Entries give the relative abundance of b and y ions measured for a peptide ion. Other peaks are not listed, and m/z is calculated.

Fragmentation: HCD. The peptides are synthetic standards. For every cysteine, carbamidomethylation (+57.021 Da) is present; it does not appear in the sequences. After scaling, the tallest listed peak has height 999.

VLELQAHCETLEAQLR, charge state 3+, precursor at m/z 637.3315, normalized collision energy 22
(213.1598) 170 (b2)
(342.2024) 50 (b3)
(365.2163) 20 (y6++)
(416.2616) 20 (y3)
(455.2864) 10 (b4)
(487.2987) 50 (y4)
(540.7607) 20 (b9++)
(591.2846) 50 (b10++)
(616.3413) 90 (y5)
(628.8062) 30 (y10++)
(647.8267) 20 (b11++)
(664.3248) 80 (y11++)
(712.3480) 40 (b12++)
(728.3541) 100 (y12++)
(729.4254) 40 (y6)
(784.8961) 240 (y13++)
(830.4730) 20 (y7)
(849.4174) 999 (y14++)
(905.9595) 200 (y15++)
(1181.5619) 20 (b10)

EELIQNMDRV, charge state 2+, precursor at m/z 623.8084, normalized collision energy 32
(118.0863) 20 (y1)
(259.0925) 589 (b2)
(274.1874) 170 (y2)
(372.1765) 230 (b3)
(389.2143) 70 (y3)
(520.2548) 120 (y4)
(634.2977) 390 (y5)
(762.3563) 999 (y6)
(875.4404) 519 (y7)
(988.5244) 290 (y8)

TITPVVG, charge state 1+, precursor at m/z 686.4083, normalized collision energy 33
(175.1077) 155 (y2)
(215.1390) 422 (b2)
(274.1761) 56 (y3)
(316.1867) 239 (b3)
(371.2289) 999 (y4)
(413.2395) 42 (b4)
(472.2766) 295 (y5)
(512.3079) 98 (b5)
(611.3763) 42 (b6)

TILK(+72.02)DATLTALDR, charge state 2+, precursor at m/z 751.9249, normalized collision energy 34
(175.1190) 277 (y1)
(215.1390) 476 (b2)
(290.1459) 55 (y2)
(328.2231) 63 (b3)
(403.2299) 59 (y3)
(474.2671) 107 (y4)
(528.3392) 16 (b4)
(575.3148) 203 (y5)
(588.3170) 20 (y10++)
(643.3661) 9 (b5)
(644.8590) 14 (y11++)
(688.3988) 165 (y6)
(714.4033) 6 (b6)
(789.4465) 262 (y7)
(860.4836) 424 (y8)
(975.5106) 999 (y9)
(1175.6266) 483 (y10)
(1288.7107) 389 (y11)

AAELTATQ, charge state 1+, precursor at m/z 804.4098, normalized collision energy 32
(143.0815) 509 (b2)
(147.0764) 350 (y1)
(248.1241) 669 (y2)
(272.1241) 999 (b3)
(319.1612) 80 (y3)
(385.2082) 350 (b4)
(420.2089) 140 (y4)
(486.2558) 440 (b5)
(533.2930) 70 (y5)
(557.2930) 250 (b6)
(658.3406) 80 (b7)

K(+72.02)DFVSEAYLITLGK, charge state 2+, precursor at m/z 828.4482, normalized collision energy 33
(147.1128) 141 (y1)
(204.1343) 196 (y2)
(316.1503) 697 (b2)
(317.2183) 160 (y3)
(418.2660) 325 (y4)
(463.2187) 999 (b3)
(531.3501) 252 (y5)
(562.2871) 40 (b4)
(644.4341) 79 (y6)
(807.4974) 92 (y7)
(849.3989) 49 (b7)
(878.5346) 130 (y8)
(1007.5771) 94 (y9)
(1094.6093) 603 (y10)
(1125.5463) 45 (b9)
(1193.6776) 125 (y11)
(1340.7460) 120 (y12)
(1455.7729) 77 (y13)

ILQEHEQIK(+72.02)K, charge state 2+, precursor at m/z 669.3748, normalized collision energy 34
(147.1128) 396 (y1)
(227.1754) 320 (b2)
(347.2289) 999 (y2)
(355.2340) 180 (b3)
(427.7402) 197 (y6++)
(439.7220) 39 (b7++)
(460.3130) 193 (y3)
(484.2766) 74 (b4)
(492.2614) 49 (y7++)
(556.2908) 252 (y8++)
(588.3715) 230 (y4)
(612.8328) 771 (y9++)
(621.3355) 145 (b5)
(717.4141) 422 (y5)
(750.3781) 291 (b6)
(854.4730) 916 (y6)
(878.4366) 714 (b7)
(983.5156) 544 (y7)
(991.5208) 592 (b8)
(1111.5742) 489 (y8)
(1191.6368) 150 (b9)
(1224.6583) 133 (y9)

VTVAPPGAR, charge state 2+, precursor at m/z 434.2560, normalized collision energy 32
(175.1190) 70 (y1)
(200.6188) 20 (y4++)
(201.1234) 310 (b2)
(249.1452) 360 (y5++)
(284.6637) 20 (y6++)
(300.1918) 30 (b3)
(303.1775) 20 (y3)
(371.2289) 20 (b4)
(400.2303) 230 (y4)
(497.2831) 999 (y5)
(568.3202) 639 (y6)
(667.3886) 609 (y7)
(768.4363) 140 (y8)

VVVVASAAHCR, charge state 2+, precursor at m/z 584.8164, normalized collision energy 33
(175.1190) 86 (y1)
(199.1441) 894 (b2)
(298.2125) 476 (b3)
(335.1496) 83 (y2)
(351.1610) 68 (y6++)
(386.6796) 158 (y7++)
(397.2809) 80 (b4)
(436.2138) 168 (y8++)
(472.2085) 102 (y3)
(485.7480) 281 (y9++)
(535.2822) 34 (y10++)
(543.2456) 173 (y4)
(614.2827) 187 (y5)
(701.3148) 554 (y6)
(772.3519) 999 (y7)
(871.4203) 808 (y8)
(970.4887) 657 (y9)